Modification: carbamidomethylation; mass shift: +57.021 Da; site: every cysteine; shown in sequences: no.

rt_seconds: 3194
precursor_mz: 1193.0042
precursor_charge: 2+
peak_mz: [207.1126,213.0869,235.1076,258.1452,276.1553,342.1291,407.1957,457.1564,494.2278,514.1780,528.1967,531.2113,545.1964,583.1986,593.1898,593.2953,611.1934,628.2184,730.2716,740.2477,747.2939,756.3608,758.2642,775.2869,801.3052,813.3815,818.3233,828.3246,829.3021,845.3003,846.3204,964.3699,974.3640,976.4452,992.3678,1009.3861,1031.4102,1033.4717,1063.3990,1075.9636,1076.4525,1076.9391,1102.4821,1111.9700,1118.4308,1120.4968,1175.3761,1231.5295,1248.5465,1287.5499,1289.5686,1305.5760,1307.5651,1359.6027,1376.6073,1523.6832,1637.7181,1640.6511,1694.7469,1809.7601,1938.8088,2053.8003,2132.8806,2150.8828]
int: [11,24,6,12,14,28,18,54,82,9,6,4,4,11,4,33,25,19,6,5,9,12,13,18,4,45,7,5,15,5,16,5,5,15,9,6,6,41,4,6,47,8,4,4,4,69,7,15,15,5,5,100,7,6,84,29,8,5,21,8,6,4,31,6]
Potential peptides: {"YAPDEDGNFAGQSGYGYVSMEK": "99%"}
Modified residues: none; Molecular formula: C104H145N25O38S; Backbone bonds with an ion: 18 of 21; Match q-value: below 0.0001; Protein: Gfo/Idh/MocA-like oxidoreductase N-terminal domain-containing protein (SMACR_06595, A0A8S8ZXE7); Taxon: Sordaria macrospora; Residues whose order the peaks leave open: Y1-A2, P3-D4, E21-K22
Annotation:
- 276.16: y2
- 407.20: y3
- 494.23: y4
- 593.30: y5
- 756.36: y6
- 813.38: y7
- 976.45: y8
- 1033.47: y9
- 1120.50: y10
- 1248.55: y11
- 1305.58: y12
- 1376.61: y13
- 1523.68: y14
- 1637.72: y15
- 1694.75: y16
- 1809.76: y17
- 1938.81: y18
- 2150.88: y20
- 235.11: b2
- 1009.39: b9
- 258.15: y2-H2O
- 1102.48: y10-H2O
- 1231.53: y11-NH3
- 2132.88: y20-H2O
- 730.27: b7-H2O
- 845.30: b8-NH3
- 992.37: b9-NH3
- 1063.40: b10-NH3
- 207.11: a2
- 213.09: internal PD
- 342.13: internal PDE
- 457.16: internal PDED
- 514.18: internal PDEDG
- 628.22: internal PDEDGN

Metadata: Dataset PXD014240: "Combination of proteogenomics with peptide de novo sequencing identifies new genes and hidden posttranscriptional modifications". organism=Sordaria macrospora. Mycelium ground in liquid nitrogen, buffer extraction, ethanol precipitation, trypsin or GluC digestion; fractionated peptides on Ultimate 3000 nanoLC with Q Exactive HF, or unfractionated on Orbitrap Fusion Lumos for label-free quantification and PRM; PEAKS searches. Sample details: strain: R19027 (wild type); genotype: wild type; genome: PRJNA391581; material: mycelium; time: 7 days; medium: BMM liquid medium; method: trypsin digestion, pH 8. Cleaved with trypsin.